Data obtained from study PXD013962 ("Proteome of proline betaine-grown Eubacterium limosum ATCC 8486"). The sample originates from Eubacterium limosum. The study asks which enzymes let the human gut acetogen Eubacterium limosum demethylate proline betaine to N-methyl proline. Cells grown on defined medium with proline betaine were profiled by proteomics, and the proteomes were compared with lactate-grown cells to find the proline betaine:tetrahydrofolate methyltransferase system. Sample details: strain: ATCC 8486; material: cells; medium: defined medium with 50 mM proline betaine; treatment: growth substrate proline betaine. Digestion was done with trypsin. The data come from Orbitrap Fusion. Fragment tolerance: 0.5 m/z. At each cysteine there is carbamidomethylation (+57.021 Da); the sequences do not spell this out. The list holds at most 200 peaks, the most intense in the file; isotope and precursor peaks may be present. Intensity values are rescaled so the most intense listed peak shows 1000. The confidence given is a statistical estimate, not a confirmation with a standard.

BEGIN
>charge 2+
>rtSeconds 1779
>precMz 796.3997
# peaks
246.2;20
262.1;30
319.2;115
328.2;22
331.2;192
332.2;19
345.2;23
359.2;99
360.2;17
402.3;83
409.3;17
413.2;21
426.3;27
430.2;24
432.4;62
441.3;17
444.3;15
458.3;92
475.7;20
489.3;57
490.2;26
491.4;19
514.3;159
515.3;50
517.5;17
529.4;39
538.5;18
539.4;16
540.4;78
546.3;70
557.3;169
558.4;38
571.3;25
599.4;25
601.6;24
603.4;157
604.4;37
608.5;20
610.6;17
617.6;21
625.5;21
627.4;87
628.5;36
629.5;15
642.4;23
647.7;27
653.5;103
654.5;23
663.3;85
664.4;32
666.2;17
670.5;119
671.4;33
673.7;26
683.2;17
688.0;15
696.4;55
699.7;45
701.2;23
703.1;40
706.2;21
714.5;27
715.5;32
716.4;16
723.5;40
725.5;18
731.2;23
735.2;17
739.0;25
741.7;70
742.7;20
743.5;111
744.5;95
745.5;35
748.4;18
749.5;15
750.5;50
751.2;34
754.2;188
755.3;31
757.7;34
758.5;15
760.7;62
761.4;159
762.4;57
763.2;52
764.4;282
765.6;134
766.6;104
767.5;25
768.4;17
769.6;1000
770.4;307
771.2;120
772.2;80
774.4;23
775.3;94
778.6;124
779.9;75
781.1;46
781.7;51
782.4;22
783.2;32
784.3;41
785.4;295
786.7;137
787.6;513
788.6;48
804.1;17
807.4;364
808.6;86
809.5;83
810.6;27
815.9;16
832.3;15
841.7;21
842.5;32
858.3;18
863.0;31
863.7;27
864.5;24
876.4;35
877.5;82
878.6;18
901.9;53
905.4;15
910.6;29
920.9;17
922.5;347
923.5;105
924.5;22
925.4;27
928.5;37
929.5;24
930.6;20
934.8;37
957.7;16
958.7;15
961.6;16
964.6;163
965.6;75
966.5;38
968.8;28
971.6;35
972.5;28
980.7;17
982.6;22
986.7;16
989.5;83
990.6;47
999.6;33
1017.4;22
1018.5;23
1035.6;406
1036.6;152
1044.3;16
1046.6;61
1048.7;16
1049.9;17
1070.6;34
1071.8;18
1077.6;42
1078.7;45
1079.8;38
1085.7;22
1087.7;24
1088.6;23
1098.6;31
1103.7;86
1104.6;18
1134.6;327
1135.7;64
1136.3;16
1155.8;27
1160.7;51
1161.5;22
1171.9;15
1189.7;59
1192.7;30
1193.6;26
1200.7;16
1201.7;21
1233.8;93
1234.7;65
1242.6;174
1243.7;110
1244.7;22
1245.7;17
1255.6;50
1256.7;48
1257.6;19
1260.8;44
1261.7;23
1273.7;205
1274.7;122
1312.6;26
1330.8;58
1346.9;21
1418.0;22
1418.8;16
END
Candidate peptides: {"MNIVVLDGM[+15.9949]GGGIGSR": 0.99}
Modified residues: oxidation on M9
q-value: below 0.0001
Measured neutral mass: 1590.785 Da
Ions assigned: precursor-18^2 (787.6), y11 (1035.6), y9 (807.4), y10 (922.5), y12 (1134.6), b7 (785.4), b13 (1273.7), a3 (331.2), b5 (557.3), y7 (603.4), y11 isotope (1036.6), b13 isotope (1274.7), b6 (670.5), y3 (319.2), y10 isotope (923.5), b6-17 (653.5), b3 (359.2), y13 (1233.8), b4 (458.3), y9 isotope (808.6), b11 (1103.7), b9 (989.5), b5-17 (540.4), y6 (546.3), y13 isotope (1234.7), y12 isotope (1135.7), y4 (432.4), b10 (1046.6), b14 (1330.8), y5 (489.3), b12 (1160.7), b13-18 (1255.6), y8 (750.5), b9 isotope (990.6), b5 isotope (558.4), y7 isotope (604.4), b9-18 (971.6), b6 isotope (671.4), b8 (842.5), y2 (262.1), b6-17 isotope (654.5), b12 isotope (1161.5), b11-18 (1085.7), b2 (246.2), b11 isotope (1104.6), b3 isotope (360.2)